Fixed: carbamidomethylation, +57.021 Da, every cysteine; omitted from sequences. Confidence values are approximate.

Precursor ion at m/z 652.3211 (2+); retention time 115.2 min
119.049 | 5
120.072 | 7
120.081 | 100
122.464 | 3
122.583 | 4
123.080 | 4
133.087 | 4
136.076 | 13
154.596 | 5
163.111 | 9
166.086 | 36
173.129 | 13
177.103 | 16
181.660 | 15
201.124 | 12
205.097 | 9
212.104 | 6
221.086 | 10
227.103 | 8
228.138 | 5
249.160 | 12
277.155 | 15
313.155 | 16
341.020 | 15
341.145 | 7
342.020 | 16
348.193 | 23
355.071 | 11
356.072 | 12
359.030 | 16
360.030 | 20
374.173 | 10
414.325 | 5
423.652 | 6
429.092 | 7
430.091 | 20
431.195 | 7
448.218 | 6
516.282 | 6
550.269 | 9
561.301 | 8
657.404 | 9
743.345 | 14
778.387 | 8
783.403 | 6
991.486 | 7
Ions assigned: y1 166.086, y2 313.155, y6 743.345, b2 277.155, b3 348.193, b5 561.301, b9 991.486, a2 249.160, FG-28 internal 177.103, FG internal 205.097, NP internal 212.104, PE internal 227.103, NPE internal 341.145, PEF internal 374.173, PEFG internal 431.195, YAVN internal 448.218, immonium F 120.081, immonium Y 136.076
Sequence: LYAVNPEFGFF, probability 99%
Mods: none
Monoisotopic mass: 1302.6285 Da
Intensity explained: 55%
Taxon: Mycobacterium tuberculosis

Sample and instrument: The sample was taken from Mycobacterium tuberculosis H37Rv. Cleaved with trypsin. Instrument of acquisition: Orbitrap Eclipse.